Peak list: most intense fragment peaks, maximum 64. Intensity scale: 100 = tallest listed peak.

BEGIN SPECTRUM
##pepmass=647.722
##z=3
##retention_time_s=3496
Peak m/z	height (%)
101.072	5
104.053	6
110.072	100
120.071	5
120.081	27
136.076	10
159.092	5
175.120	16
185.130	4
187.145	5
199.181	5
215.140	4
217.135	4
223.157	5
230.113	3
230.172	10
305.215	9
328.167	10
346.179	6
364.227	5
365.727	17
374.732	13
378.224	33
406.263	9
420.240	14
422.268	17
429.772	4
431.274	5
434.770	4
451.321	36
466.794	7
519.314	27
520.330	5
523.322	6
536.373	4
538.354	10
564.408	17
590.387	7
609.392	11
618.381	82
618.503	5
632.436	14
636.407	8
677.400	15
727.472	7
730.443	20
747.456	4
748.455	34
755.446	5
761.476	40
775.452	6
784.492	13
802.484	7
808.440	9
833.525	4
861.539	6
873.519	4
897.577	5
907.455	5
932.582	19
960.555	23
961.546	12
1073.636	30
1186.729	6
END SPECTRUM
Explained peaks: y1 +R (175.120); y7 (802.484); y8 +A (873.519); y9 +S (960.555); y10 +L (1073.636); y11 +I (1186.729); b1 +[TMTpro]-D (420.240); b2 +V (519.314); b3 +V (618.381); b4 +H (755.446); b4^2 (378.224); b5^2 +I (434.770); a3 (590.387); internal-TL-CO (187.145); internal-TL (215.140); internal-TQ (230.113); Imm-Q (101.072); Imm-H (110.072); tag ion (305.215)
Best match: [TMTpro]-DVVHILSAATQTLLR (confidence 0.99)
Molecular formula: C80[13C]7H150N22[15N]2O25
Calculated monoisotopic mass: 1940.1380 Da
Intensity explained: 44%
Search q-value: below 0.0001
Organism: Mus musculus
Residues the ladder does not order: A9-L14

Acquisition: Sample species: Mus musculus. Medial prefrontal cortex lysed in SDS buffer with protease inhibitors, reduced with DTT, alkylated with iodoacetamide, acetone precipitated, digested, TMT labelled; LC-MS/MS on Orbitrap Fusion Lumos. Conditions of this sample: material: medial prefrontal cortex. Peptides were produced with trypsin as the protease. Measured on Orbitrap Fusion Lumos.